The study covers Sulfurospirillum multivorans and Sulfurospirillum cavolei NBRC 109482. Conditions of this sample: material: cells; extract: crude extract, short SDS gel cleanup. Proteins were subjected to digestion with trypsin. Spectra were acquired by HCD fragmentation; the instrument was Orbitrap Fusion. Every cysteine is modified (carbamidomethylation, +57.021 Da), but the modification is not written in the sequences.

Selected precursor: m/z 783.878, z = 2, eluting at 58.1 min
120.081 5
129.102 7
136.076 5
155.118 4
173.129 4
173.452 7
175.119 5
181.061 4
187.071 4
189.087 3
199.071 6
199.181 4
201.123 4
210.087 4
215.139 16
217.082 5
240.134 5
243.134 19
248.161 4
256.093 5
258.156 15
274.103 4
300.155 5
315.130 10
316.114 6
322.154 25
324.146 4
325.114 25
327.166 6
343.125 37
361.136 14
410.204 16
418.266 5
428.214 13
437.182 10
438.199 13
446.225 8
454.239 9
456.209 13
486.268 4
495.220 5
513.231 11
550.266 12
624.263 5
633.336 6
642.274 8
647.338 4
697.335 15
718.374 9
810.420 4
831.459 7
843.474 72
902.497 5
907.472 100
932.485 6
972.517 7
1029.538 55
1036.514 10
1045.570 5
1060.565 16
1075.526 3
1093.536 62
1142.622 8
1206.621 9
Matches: {"ESGSIGEPLFLDM[Oxidation]R": "99%"}
PTMs: oxidation on M13
Formula: C67H107N17O24S
Backbone bonds with an ion: 12 of 13
Source protein: Pyruvate-ferredoxin/flavodoxin oxidoreductase (por, A0AA86AQI5)
Residues: 332-345
Species: Sulfurospirillum multivorans
Precursor neutral mass: 1565.741 Da
Fragment annotation:
y1	175.119
y2	322.154
y3	437.182
y4	550.266
y5	697.335
y6	810.420
y7	907.472
y7^2	454.239
y8	1036.514
y9	1093.536
y10	1206.621
b2	217.082
b3	274.103
b4	361.136
y2-64	258.156
y4-64	486.268
y5-64	633.336
y7-64	843.474
y8-64	972.517
y9-64	1029.538
y9-18	1075.526
y10-64	1142.622
b2-18	199.071
b3-18	256.093
b4-18	343.125
b5-18	456.209
b6-18	513.231
b7-18	642.274
a2	189.087
internal SI-28	173.129
internal GE	187.071
internal SI	201.123
internal IGE	300.155
imm F	120.081